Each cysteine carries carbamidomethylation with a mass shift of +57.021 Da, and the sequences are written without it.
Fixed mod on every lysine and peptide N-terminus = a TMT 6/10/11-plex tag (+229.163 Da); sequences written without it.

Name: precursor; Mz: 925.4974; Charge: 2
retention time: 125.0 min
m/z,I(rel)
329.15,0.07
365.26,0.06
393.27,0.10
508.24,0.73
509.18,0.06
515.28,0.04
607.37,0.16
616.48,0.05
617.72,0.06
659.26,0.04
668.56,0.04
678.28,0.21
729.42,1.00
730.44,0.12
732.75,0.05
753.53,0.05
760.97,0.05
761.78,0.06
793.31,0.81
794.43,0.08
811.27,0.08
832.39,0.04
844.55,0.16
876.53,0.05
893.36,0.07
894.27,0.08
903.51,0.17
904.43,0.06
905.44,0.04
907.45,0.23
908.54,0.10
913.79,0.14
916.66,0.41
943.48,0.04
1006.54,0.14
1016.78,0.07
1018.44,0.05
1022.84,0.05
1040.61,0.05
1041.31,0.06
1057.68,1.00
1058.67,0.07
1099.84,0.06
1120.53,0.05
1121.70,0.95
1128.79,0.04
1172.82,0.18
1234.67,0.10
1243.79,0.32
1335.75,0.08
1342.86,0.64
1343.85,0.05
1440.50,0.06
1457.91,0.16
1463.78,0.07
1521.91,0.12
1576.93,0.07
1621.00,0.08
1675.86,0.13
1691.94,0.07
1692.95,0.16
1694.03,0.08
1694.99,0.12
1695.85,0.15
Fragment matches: 365.26 (a1); 393.27 (b1); 508.24 (b2); 509.18 (b2+i); 515.28 (y4); 607.37 (b3); 616.48 (y5); 678.28 (b4); 729.42 (y6); 730.44 (y6+i); 793.31 (b5); 794.43 (b5+i); 844.55 (y7); 907.45 (b6); 908.54 (b6+i); 916.66 (parent-H2O²⁺); 943.48 (y8); 1006.54 (b7); 1040.61 (y9-NH3); 1057.68 (y9); 1058.67 (y9+i); 1121.70 (b8); 1172.82 (y10); 1234.67 (b9); 1243.79 (y11); 1335.75 (b10); 1342.86 (y12); 1343.85 (y12+i); 1457.91 (y13); 1463.78 (b11); 1576.93 (b12); 1675.86 (b13)
Possible peptides:
* YDVADNVDLTQIVR, very strong
PTMs: only the fixed ones
Formula: C78[13C]4H133N20[15N]O27
Share of listed intensity explained: 78%
Backbone bonds with an ion: 13 of 13
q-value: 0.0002
Source protein: AAA+ ATPase domain-containing protein (PAPYR_7459, A0ABQ8UIB8)
Position in protein: 235-248
Organism: Paratrimastix pyriformis
Residues the ladder does not order: none

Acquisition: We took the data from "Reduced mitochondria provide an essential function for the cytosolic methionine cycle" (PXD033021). Taxon: Paratrimastix pyriformis. Recorded for this sample: material: cells; tmt channels: differential centrifugation subcellular fractions (LOPIT). The peptides come from proteins digested with trypsin. Which instrument and fragmentation? Orbitrap Fusion and CID. Fragments were measured at unit resolution, so match them within 0.5 m/z.